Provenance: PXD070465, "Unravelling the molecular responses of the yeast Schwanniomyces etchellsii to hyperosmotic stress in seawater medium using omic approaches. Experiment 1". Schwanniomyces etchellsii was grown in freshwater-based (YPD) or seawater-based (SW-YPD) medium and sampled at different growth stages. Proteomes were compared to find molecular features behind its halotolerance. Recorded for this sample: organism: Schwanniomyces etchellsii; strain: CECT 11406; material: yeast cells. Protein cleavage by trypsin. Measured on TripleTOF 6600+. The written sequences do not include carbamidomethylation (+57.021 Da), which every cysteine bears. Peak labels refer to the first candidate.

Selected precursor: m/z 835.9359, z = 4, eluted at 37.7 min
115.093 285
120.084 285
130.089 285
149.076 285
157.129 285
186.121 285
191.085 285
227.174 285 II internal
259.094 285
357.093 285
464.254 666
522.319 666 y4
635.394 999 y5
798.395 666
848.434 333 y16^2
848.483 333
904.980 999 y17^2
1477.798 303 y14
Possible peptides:
* VLDIYDLEQSSGVIISMGGQTSNNIALPLHR (tentative)
Observed mass: 3339.714 Da